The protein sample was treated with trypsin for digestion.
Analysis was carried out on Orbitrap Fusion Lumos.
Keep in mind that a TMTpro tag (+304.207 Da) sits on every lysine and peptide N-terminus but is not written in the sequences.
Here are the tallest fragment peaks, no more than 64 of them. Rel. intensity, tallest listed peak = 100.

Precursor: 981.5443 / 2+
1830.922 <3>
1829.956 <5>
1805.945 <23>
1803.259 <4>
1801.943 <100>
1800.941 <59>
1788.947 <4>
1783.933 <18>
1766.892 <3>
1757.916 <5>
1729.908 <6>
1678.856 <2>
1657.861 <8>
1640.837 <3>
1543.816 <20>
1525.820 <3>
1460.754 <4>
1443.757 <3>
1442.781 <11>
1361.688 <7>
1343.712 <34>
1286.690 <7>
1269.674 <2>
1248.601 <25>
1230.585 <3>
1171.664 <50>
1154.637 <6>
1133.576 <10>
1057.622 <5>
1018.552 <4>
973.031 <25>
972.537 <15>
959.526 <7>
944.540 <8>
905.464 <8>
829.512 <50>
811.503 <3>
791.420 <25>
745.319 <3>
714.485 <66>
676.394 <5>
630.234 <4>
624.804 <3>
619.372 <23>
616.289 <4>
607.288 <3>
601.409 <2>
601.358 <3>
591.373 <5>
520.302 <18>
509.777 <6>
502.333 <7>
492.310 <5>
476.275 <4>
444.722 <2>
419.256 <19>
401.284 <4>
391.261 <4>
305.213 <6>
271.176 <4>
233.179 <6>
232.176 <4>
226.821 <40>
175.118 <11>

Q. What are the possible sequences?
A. NTVGDNLDDLVTILR
Confidence: 0.99

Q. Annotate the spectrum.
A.
* 175.118 = y1
* 271.176 = y2-NH3
* 305.213 = cleaved tag
* 391.261 = a1
* 401.284 = y3
* 419.256 = b1
* 492.310 = a2
* 502.333 = y4
* 520.302 = b2
* 591.373 = a3
* 601.358 = b3-H2O
* 619.372 = b3
* 676.394 = b4
* 714.485 = y6
* 791.420 = b5
* 811.503 = y7-H2O
* 829.512 = y7
* 905.464 = b6
* 944.540 = y8
* 972.537 = prec-H2O++
* 973.031 = prec-NH3++
* 1018.552 = b7
* 1057.622 = y9
* 1133.576 = b8
* 1154.637 = y10-NH3
* 1171.664 = y10
* 1230.585 = b9-H2O
* 1248.601 = b9
* 1269.674 = y11-NH3
* 1286.690 = y11
* 1343.712 = y12
* 1361.688 = b10
* 1442.781 = y13
* 1460.754 = b11
* 1525.820 = y14-H2O
* 1543.816 = y14
* 1657.861 = b13-NH3

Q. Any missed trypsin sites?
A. The peptide contains none.

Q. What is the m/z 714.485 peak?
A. The m/z 714.485 peak is y6, meaning the last 6 residues (LVTILR), charge 1+.

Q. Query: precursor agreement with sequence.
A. Calculated m/z 981.5450 implies an error of -0.7 ppm.